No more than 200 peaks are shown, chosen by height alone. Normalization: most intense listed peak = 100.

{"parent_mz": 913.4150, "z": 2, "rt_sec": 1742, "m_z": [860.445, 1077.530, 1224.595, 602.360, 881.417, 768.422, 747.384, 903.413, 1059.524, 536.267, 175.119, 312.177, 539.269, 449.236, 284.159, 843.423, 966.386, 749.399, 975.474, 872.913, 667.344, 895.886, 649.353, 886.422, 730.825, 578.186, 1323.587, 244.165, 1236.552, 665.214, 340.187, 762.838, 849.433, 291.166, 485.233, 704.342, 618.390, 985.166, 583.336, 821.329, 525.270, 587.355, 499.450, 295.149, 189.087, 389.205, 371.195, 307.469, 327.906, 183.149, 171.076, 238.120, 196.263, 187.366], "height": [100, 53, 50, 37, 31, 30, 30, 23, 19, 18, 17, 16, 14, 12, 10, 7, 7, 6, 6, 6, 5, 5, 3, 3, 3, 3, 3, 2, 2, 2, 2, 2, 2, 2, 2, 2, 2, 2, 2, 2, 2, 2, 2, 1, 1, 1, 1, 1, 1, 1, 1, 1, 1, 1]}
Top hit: STLSNSNM[+15.9949]DPNLSHHR
Confidence: 99%
Mods: oxidation on M8 | Chemical formula: C72H116N26O28S | Mass error: -1.0 ppm | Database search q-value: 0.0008 | Termini: one end was not made by the enzyme
Peak assignments:
- 860.45: y7
- 881.42: precursor-CH4SO²⁺
- 536.27: y4
- 175.12: y1
- 312.18: y2
- 449.24: y3
- 284.16: b3-H2O
- 843.42: y7-NH3
- 966.39: b9
- 975.47: y8
- 649.35: y5
- 1323.59: y11
- 1236.55: y10
- 762.84: y13²⁺
- 485.23: b5-H2O
- 295.15: y2-NH3
- 189.09: b2
- 389.21: b4
- 371.20: b4-H2O
- 171.08: b2-H2O

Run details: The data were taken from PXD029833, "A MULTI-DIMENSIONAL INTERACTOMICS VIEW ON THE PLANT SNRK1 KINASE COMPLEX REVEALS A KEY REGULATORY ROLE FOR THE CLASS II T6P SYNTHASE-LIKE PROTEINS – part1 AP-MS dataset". Sample: Arabidopsis thaliana. Protease: trypsin.